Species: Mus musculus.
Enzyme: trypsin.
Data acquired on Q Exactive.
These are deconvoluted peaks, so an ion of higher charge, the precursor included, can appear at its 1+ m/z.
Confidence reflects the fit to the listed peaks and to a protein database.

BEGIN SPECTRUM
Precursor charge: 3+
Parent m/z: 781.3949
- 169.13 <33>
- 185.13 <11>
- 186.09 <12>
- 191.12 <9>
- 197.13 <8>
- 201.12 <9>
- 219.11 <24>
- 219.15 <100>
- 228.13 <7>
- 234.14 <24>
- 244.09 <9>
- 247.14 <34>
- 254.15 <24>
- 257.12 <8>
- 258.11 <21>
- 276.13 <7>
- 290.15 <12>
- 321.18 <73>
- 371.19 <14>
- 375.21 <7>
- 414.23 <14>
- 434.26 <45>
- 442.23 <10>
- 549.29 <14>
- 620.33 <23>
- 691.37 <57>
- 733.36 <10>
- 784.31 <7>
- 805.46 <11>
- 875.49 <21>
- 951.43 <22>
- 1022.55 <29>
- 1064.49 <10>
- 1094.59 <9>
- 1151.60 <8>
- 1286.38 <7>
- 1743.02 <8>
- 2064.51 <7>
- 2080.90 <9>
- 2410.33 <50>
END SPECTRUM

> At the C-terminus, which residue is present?
Lysine, i.e. K.

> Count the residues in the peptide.
It contains 22 residues.

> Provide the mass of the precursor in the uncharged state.
2341.163 Da, from (m/z − 1.00728) × 3.

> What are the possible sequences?
1. VFQDKDAM(ox)LNAAFALAADISSK: almost certain

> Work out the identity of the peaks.
234.14 [y2+], 321.18 [y3+], 434.26 [y4+], 549.29 [y5+], 620.33 [y6+], 691.37 [y7+], 875.49 [y9+], 1022.55 [y10+], 247.14 [b2+], 375.21 [b3+], 733.36 [b6+], 951.43 [b8+], 219.15 [a2+], 185.13 [int(AL)], 186.09 [int(NA)], 191.12 [int(AF-CO)], 201.12 [int(IS)], 219.11 [int(AF)], 228.13 [int(LN)], 244.09 [int(QD)], 257.12 [int(NAA)], 258.11 [int(AAD)], 276.13 [int(FQ)], 290.15 [int(AAF)], 371.19 [int(LAAD)]

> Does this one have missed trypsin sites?
The chain stayed uncut after K5, which makes 1.

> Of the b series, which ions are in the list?
b2, b3, b6 and b8.